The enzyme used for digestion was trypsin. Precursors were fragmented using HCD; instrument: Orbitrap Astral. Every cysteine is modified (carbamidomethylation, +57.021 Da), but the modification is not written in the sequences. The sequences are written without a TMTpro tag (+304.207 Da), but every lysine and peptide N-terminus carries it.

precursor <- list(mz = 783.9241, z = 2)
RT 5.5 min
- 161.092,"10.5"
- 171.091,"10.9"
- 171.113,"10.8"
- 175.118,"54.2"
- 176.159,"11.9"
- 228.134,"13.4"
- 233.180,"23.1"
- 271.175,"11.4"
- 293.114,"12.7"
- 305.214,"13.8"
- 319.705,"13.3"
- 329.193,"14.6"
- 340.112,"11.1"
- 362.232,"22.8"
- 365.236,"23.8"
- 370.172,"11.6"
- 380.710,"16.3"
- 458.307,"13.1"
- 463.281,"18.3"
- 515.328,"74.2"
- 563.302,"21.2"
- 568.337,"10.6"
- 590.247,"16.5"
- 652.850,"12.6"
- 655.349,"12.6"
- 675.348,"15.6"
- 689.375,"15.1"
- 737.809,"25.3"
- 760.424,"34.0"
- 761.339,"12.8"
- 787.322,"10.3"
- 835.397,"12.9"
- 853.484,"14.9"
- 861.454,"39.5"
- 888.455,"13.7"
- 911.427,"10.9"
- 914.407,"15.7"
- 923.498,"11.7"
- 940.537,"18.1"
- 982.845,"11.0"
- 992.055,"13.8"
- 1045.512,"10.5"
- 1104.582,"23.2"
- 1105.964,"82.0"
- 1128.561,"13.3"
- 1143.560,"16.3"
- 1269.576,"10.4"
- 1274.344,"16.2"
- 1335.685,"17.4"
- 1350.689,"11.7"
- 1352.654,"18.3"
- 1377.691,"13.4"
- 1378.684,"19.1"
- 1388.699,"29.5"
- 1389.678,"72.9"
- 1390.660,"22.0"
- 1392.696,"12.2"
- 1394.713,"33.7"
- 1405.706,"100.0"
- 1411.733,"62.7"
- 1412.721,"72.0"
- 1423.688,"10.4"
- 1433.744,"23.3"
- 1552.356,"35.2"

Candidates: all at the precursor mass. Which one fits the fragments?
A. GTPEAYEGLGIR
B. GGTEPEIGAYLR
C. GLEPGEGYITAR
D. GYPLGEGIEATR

A, namely GTPEAYEGLGIR.

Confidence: 0.99
Peaks accounted for: 175.118 -> y1, 228.134 -> GLG internal, 271.175 -> y2-NH3, 305.214 -> intact tag, 362.232 -> b1, 458.307 -> y4, 463.281 -> b2, 515.328 -> y5, 590.247 -> PEAYE internal, 689.375 -> b4